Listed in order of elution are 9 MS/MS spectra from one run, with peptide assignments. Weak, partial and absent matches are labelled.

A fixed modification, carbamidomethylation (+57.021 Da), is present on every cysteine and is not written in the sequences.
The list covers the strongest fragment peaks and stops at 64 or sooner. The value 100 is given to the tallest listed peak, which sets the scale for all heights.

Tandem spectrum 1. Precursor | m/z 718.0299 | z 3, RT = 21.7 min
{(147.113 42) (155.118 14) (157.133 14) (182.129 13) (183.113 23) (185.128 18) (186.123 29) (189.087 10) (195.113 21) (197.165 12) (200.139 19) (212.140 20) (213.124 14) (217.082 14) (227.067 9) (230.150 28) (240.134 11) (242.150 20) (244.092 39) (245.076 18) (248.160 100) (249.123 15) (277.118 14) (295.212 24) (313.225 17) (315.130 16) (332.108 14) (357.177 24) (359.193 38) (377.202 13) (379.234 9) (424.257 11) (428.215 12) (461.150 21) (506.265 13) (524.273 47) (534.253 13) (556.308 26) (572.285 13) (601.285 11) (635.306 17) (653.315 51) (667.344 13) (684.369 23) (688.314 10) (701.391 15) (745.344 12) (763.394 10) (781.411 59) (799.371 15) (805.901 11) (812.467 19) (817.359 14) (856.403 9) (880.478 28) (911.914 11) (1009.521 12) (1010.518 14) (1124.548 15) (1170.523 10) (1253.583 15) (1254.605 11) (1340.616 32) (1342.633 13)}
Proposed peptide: no peptide assigned

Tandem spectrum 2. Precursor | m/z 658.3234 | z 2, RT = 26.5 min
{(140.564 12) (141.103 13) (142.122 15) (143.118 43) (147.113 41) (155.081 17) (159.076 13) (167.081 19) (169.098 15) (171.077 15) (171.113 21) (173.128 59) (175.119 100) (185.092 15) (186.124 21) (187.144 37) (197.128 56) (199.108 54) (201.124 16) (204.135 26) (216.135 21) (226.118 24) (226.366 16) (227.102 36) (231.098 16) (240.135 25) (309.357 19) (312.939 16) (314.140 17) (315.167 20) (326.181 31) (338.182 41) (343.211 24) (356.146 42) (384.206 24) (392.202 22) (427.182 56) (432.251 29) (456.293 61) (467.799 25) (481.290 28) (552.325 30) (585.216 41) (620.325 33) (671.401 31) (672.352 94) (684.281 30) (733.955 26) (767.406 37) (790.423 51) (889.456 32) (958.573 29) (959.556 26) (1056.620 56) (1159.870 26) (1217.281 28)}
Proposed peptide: none found

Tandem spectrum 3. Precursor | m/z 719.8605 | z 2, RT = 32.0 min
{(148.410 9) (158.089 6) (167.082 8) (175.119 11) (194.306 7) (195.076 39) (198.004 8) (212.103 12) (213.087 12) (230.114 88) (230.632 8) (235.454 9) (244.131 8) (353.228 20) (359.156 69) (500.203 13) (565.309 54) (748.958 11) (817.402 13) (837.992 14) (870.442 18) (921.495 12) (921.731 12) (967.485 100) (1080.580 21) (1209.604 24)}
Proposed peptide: ESAAIPTYRTSDK (65%)
Ion assignments:
- 212.10: SAA-H2O internal
- 230.11: SAA internal
- 244.13: y2-H2O
- 359.16: b4
- 870.44: y7
- 967.49: y8
- 1080.58: y9

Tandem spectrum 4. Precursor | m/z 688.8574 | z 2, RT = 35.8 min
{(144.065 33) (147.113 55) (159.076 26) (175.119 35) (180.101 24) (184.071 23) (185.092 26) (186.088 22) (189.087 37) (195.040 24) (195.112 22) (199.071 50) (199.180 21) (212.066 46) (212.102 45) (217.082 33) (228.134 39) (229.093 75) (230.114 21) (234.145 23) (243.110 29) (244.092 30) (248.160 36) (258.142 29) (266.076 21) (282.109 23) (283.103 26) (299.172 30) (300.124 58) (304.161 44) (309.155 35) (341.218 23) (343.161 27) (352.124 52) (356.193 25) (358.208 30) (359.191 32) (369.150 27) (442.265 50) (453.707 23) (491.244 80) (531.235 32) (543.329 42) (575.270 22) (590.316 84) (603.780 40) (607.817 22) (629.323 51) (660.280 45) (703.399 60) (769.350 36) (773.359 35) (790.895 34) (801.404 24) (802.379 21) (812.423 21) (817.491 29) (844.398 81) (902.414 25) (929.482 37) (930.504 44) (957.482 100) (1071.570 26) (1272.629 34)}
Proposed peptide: none found

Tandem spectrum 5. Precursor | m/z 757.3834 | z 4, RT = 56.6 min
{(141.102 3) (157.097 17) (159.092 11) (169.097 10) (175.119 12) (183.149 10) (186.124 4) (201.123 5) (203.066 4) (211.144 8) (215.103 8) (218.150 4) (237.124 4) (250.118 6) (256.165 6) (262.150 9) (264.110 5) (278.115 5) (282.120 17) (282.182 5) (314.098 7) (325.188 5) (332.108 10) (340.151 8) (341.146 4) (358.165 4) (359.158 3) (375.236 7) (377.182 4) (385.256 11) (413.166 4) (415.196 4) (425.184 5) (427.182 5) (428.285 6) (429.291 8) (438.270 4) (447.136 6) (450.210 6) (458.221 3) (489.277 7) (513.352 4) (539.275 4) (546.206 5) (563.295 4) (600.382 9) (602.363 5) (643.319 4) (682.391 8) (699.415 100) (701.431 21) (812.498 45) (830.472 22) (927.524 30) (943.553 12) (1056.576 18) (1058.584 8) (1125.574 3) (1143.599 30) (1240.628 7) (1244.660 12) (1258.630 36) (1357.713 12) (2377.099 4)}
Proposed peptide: not identified

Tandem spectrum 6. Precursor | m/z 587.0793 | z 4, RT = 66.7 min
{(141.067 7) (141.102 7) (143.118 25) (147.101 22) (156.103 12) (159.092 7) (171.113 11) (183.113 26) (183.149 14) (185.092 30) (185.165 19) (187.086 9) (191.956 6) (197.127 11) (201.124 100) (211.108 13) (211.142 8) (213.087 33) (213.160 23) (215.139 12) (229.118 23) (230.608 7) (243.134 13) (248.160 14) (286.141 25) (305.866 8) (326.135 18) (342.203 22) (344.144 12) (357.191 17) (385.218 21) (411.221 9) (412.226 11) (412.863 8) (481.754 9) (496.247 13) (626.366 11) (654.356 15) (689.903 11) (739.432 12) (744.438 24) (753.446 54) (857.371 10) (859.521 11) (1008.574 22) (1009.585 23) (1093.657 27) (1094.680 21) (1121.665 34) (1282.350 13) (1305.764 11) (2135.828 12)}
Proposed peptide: unknown

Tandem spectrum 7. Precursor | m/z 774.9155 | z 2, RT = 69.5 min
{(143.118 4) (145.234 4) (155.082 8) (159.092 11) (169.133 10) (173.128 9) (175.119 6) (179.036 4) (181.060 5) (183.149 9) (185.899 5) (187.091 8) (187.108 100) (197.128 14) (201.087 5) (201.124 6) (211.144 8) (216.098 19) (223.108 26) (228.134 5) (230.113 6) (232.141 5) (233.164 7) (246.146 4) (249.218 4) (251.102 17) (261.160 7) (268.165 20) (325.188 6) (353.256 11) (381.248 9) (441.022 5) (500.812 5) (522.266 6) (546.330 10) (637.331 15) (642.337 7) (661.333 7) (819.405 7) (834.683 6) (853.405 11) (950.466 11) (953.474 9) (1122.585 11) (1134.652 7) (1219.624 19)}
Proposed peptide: unassigned

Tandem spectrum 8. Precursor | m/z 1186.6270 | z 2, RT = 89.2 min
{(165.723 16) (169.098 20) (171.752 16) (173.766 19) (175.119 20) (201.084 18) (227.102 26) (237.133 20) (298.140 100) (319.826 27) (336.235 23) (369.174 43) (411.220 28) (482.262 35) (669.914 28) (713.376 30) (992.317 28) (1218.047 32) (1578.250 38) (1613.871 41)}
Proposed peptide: EAPRKPSDSPEKPKLETAYTK (45%)
Ion assignments:
- 201.08: b2
- 298.14: b3
- 411.22: y3
- 482.26: y4

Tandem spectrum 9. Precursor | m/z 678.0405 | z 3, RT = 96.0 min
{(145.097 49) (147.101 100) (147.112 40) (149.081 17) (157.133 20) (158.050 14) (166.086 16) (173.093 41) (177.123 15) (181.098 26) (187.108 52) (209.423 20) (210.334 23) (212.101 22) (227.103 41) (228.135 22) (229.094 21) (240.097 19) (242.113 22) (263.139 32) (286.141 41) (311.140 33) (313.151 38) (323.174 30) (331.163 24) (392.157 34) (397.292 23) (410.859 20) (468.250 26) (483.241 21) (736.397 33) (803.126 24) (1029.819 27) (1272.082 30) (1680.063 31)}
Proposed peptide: TASAIVDAVVQQINNYVVK (60%)
Ion assignments:
- 145.10: a2
- 147.11: y1
- 173.09: b2
- 242.11: b3-H2O
- 286.14: VDA internal
- 313.15: b4-H2O
- 331.16: b4
- 392.16: NNY internal
- 736.40: y6

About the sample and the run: The sample comes from Madurella mycetomatis. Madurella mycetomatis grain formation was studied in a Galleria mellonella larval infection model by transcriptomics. Mycelia grown 7 days in iron-deplete medium, ground in liquid nitrogen, SDS lysis, FASP tryptic digest; 250 ng peptides on Dionex RSLCnano with Q Exactive, 2 h 13 min gradient, Top15 DDA; Proteome Discoverer search. Recorded for this sample: strain: MM55; material: mycelia; treatment: iron limitation; time: 7 days; medium: iron-deplete yeast nitrogen base with glucose and glutamine, pH 6.5; extract: SDS lysate, FASP tryptic digest. The protein sample was treated with trypsin for digestion. Fragmentation by HCD; spectra measured on Q Exactive.